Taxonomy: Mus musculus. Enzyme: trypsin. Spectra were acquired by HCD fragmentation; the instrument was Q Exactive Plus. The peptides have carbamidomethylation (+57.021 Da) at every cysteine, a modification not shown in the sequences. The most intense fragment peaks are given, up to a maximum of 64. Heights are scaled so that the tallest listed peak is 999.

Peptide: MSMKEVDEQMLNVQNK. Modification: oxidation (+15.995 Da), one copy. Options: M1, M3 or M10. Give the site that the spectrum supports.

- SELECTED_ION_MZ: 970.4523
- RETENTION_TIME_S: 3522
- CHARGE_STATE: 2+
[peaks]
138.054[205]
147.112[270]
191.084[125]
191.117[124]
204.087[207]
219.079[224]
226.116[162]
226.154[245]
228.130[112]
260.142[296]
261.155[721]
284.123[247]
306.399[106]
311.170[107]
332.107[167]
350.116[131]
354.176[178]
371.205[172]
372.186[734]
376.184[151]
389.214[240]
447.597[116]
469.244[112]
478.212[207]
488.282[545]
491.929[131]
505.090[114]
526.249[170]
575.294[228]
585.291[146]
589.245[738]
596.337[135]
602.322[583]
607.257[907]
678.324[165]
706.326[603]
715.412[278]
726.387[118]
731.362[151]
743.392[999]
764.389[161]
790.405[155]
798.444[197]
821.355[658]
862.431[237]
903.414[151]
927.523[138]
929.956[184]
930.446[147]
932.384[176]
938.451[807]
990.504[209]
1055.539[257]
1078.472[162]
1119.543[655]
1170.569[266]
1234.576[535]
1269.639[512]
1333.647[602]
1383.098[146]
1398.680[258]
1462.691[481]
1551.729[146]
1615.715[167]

Fits M10, not M3: b5 at 607.257, b7 at 821.355 and y9 at 1119.543. The modification must be on M10, not on M1, to fit b5 at 607.257, b7 at 821.355 and y9 at 1119.543. With the modification at M10, the peptide reads MSMKEVDEQM(+15.99)LNVQNK.

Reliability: 0.99
Fragment ions: {"147.112": "y1", "191.084": "a2", "219.079": "b2", "260.142": "internal MK", "261.155": "y2", "332.107": "b3-H2O", "350.116": "b3", "371.205": "y3-H2O", "372.186": "y3-NH3", "389.214": "y3", "478.212": "b4", "488.282": "y4", "585.291": "y5-NH3", "589.245": "b5-H2O", "602.322": "y5", "607.257": "b5", "706.326": "b6", "715.412": "y6", "798.444": "y7-CH4SO", "821.355": "b7", "862.431": "y7", "932.384": "b8-H2O", "938.451": "precursor-CH4SO++", "990.504": "y8", "1055.539": "y9-CH4SO", "1078.472": "b9", "1119.543": "y9", "1170.569": "y10-CH4SO", "1234.576": "y10", "1269.639": "y11-CH4SO", "1333.647": "y11", "1398.680": "y12-CH4SO", "1462.691": "y12"}